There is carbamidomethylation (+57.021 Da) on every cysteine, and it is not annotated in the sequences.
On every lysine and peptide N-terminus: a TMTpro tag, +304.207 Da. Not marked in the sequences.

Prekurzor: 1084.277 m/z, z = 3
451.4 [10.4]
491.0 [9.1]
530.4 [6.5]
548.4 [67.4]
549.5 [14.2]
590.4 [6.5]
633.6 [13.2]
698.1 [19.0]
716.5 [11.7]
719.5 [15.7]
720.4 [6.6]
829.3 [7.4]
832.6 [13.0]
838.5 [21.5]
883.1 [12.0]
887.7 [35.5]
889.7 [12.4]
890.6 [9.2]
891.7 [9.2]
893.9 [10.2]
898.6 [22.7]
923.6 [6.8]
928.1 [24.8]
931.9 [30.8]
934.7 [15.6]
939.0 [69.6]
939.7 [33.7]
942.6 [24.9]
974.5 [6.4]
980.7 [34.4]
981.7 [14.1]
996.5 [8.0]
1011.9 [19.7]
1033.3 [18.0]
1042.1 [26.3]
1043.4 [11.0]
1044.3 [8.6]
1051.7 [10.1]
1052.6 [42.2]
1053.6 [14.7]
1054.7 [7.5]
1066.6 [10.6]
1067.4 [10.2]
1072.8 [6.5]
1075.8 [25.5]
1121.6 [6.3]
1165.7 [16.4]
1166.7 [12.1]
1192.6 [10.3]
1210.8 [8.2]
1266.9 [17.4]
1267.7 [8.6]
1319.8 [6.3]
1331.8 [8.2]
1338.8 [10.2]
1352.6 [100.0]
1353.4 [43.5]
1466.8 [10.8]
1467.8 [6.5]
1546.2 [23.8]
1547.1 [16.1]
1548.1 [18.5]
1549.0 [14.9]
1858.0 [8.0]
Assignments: 451.4 (y1), 491.0 (y3++), 530.4 (y2-H2O), 548.4 (y2), 549.5 (y2 M+1), 590.4 (b3), 633.6 (y5++), 698.1 (y6++), 719.5 (b4), 720.4 (b4 M+1), 829.3 (y8++), 832.6 (b5), 889.7 (b6), 980.7 (y3), 981.7 (y3 M+1), 1052.6 (b7), 1053.6 (b7 M+1), 1165.7 (b8), 1166.7 (b8 M+1), 1266.9 (y16++ or b9), 1319.8 (b10-H2O), 1352.6 (b18++), 1466.8 (b11), 1467.8 (b11 M+1)
Top hit: TAIELGYLTAEQFDEWVKPK, very strong
Modified residues: only the fixed ones
Molecular formula: C133[13C]21H239N27[15N]6O42
Calculated mass: 3249.8107 Da
Bond coverage: 13 of 19
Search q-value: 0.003
Protein's organism: Rattus norvegicus
Specificity: one end was not made by the enzyme

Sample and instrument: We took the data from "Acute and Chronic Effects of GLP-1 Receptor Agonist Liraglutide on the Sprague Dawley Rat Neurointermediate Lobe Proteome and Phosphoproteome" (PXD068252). Organism(s): Rattus norvegicus. Recorded for this sample: material: neurointermediate lobe of pituitary; strain: Sprague Dawley; fraction: 12. Digestion enzyme: trypsin. Instrument and fragmentation method: Orbitrap Fusion Lumos, CID. Low-resolution MS/MS; allow 0.5 m/z on fragment masses.